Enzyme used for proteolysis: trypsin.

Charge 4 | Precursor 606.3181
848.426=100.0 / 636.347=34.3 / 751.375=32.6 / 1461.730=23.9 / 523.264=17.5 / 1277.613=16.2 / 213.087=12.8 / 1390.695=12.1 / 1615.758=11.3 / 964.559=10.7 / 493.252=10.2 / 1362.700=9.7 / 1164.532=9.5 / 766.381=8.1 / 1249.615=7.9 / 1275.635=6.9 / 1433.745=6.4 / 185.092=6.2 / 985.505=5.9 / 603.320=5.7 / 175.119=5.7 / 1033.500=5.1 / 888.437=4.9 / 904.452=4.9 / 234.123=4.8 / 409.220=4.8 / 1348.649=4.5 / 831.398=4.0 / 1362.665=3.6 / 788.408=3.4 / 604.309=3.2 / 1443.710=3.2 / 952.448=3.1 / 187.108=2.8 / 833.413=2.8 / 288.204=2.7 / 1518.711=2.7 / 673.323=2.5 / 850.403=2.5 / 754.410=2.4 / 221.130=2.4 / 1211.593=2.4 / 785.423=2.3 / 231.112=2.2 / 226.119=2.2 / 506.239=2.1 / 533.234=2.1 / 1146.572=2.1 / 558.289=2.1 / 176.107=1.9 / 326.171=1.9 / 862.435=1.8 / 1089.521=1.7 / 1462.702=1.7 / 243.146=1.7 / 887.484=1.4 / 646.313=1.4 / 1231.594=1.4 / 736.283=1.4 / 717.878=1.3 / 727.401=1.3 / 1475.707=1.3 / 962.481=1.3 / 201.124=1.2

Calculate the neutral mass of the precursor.
In daltons, 2421.243, from (m/z − 1.00728) × 4.

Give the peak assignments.
175.119 = y1; 409.220 = y3; 523.264 = y4; 636.347 = y5; 751.375 = y6; 848.426 = y7; 187.108 = b2; 558.289 = b5; 1164.532 = b10; 1277.613 = b11; 1390.695 = b12; 1461.730 = b13; 506.239 = y4-NH3; 831.398 = y7-NH3; 1249.615 = a11; 1362.700 = a12; 1433.745 = a13; 185.092 = internal-PD-CO; 213.087 = internal-PD; 243.146 = internal-NK; 326.171 = internal-IPD

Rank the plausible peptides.
VSNKEN(deam)GYRDIIAIPDLNSFR, strong

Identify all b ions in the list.
b2, b5, b10, b11, b12 and b13.

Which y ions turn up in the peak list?
y1, y3, y4, y5, y6 and y7.